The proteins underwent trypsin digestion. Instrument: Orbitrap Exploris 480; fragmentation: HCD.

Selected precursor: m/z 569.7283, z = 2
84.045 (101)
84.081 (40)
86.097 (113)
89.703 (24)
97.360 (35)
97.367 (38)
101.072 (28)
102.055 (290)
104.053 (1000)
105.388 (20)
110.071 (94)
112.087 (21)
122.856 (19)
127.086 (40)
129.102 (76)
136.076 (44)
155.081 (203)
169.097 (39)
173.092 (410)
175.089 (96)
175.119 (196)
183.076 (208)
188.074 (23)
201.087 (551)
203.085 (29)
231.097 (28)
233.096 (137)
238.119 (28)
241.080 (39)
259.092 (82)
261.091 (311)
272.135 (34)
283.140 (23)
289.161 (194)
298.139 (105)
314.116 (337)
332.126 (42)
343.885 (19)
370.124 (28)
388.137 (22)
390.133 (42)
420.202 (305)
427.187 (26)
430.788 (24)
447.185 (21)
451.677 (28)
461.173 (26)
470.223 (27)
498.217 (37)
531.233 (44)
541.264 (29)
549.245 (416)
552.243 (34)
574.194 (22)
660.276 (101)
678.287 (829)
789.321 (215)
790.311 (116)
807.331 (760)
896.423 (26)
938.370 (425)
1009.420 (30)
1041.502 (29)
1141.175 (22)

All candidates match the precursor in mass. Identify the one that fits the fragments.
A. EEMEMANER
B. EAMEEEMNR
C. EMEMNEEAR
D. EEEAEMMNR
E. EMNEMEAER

The answer is B.

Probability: 99%
Peak annotations: 175.119 = y1 | 289.161 = y2 | 420.202 = y3 | 549.245 = y4 | 678.287 = y5 | 807.331 = y6 | 938.370 = y7 | 201.087 = b2 | 332.126 = b3 | 461.173 = b4 | 272.135 = y2-NH3 | 531.233 = y4-H2O | 660.276 = y5-H2O | 789.321 = y6-H2O | 183.076 = b2-H2O | 314.116 = b3-H2O | 102.055 = a1 | 173.092 = a2 | 175.089 = int(AM-CO) | 203.085 = int(AM) | 231.097 = int(EE-CO) | 233.096 = int(ME-CO) | 241.080 = int(EE-H2O) | 259.092 = int(EE) | 261.091 = int(ME) | 370.124 = int(EEE-H2O) | 388.137 = int(EEE) | 390.133 = int(MEE) | 84.045 = imm. E-H2O | 104.053 = imm. M | 112.087 = imm. R-NH3